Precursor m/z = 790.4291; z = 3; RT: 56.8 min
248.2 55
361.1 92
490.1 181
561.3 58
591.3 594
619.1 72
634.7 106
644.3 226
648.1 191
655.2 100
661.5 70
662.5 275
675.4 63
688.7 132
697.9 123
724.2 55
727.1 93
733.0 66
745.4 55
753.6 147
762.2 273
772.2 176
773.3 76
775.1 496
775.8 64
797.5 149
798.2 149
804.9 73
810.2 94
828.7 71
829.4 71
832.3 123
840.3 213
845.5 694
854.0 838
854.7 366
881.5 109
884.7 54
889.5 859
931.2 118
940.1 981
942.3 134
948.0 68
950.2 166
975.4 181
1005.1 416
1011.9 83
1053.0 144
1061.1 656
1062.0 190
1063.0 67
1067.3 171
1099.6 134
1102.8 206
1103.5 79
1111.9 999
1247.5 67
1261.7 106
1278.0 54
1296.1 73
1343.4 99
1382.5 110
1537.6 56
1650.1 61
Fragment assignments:
248.2  y(2)
361.1  y(3)
490.1  y(4)
591.3  y(5)
975.4  y(9)
648.1  b(12)++
697.9  b(13)++
798.2  b(15)++
854.0  b(16)++
889.5  b(17)++
940.1  b(18)++
1005.1  b(19)++
1111.9  b(21)++
644.3  y(6)-H2O
829.4  y(8)-NH3
688.7  b(13)-H2O++
845.5  b(16)-H2O++
762.2  b(14)++ or b(7)-H2O
1053.0  b(20)-NH3++ or b(20)-H2O++
Proposed peptides:
  YLGFKGNTTAELVEALATEITK | 99%
Molecular formula: C107H173N25O35
Monoisotopic mass: 2368.2526 Da
Intensity explained: 55%
From protein: Aldehyde-alcohol dehydrogenase (C8U37_1337, A0A2T5I843)
Organism: Trichococcus patagoniensis
Residues whose order the peaks leave open: Y1-L12, E14-A15

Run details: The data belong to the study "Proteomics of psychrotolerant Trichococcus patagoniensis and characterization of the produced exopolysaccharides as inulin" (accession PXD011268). This sample is of Trichococcus patagoniensis origin. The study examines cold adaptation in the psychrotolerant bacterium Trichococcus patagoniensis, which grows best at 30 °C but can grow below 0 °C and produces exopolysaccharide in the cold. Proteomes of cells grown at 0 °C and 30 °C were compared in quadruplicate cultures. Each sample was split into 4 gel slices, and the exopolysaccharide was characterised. The sample: strain: DSM 18806T; material: cells; treatment: growth at 30 °C; extract: French press lysate, in-gel tryptic digest; fraction: gel slice d. Enzyme used for proteolysis: trypsin. Which instrument and fragmentation? LTQ Orbitrap and CID. Fragment masses are of low resolution, good to about 0.5 m/z.